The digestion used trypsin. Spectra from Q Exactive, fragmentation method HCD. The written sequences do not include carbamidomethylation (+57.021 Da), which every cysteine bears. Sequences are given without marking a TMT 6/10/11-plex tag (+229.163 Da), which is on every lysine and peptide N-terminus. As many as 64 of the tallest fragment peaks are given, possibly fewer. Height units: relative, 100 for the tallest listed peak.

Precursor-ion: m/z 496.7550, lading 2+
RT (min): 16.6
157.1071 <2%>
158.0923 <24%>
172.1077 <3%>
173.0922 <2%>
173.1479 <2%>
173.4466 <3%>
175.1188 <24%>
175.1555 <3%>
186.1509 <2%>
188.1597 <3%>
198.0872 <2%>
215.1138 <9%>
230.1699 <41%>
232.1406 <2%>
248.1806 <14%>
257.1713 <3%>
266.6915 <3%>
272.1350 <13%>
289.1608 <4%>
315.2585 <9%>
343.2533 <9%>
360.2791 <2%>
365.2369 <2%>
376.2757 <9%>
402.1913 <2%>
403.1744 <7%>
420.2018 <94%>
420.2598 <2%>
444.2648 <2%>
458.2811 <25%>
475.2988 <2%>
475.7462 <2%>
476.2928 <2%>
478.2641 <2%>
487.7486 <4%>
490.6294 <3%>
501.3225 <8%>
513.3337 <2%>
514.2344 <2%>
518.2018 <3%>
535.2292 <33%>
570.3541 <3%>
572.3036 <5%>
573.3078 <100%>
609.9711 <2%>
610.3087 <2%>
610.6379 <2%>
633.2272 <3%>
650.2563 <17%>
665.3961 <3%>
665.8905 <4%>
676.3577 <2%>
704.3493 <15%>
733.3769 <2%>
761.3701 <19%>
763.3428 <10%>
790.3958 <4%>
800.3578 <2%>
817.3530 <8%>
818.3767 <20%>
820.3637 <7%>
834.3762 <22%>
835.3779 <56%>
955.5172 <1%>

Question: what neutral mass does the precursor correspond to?
Result 991.495 Da; calc: (m/z − 1.00728) × 2.

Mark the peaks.
  175.12 y1+
  232.14 y2+
  289.16 y3+
  420.20 y4+
  535.23 y5+
  650.26 y6+
  343.25 b1+
  458.28 b2+
  573.31 b3+
  704.35 b4+
  761.37 b5+
  157.11 y1-H2O+
  158.09 y1-NH3+
  215.11 y2-NH3+
  272.14 y3-NH3+
  402.19 y4-H2O+
  403.17 y4-NH3+
  518.20 y5-NH3+
  633.23 y6-NH3+
  315.26 a1+
  676.36 a4+
  733.38 a5+
  487.75 precursor-H2O++
  230.17 tag ion

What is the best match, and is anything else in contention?
IDDMGGR
Probability correct: 99%